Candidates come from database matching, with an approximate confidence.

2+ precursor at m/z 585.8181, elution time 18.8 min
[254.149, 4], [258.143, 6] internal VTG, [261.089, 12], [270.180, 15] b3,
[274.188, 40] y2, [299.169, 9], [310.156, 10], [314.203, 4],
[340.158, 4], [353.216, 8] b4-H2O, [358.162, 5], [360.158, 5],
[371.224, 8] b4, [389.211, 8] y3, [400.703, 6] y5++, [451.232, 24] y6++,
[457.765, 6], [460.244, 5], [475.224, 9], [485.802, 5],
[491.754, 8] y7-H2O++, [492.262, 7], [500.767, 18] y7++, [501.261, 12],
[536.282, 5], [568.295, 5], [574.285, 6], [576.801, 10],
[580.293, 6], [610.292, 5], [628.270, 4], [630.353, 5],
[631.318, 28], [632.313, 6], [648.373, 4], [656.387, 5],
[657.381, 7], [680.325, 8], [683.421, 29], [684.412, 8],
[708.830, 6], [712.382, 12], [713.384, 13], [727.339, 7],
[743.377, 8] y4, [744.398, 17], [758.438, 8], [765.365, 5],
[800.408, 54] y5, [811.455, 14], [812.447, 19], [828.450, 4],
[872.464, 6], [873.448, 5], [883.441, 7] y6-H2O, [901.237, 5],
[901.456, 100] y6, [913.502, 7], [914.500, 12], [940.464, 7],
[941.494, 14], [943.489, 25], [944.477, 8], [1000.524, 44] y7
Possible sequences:
- GIVTGK[Biotin]DVR 90%
Mods: biotinylation on K6
Formula: C50H87N15O15S
Theoretical neutral mass: 1169.6227 Da
Error: -0.9 ppm
Observed mass: 1169.622 Da
Order taken from the database: G1-I2, V8-R9

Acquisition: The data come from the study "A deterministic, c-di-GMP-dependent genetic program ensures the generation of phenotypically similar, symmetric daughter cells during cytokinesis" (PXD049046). Taxon: Myxococcus xanthus. The study asks how the diguanylate cyclase DmxA is recruited to the cell division site in Myxococcus xanthus and how its cytokinesis-timed c-di-GMP burst yields phenotypically similar daughter cells. Proximity labelling with miniTurbo-tagged baits (DmxA, FtsK) versus an sfGFP-miniTurbo control was used in cephalexin-treated cells to find divisome partners. Recorded for this sample: material: cells; treatment: biotin 100 µM and cephalexin 35 µg/ml; time: 4 h; medium: 1% CTT liquid medium; extract: streptavidin enrichment of biotinylated proteins, on-bead tryptic digest. Cleaved with trypsin. Instrument: Orbitrap Exploris 480, HCD.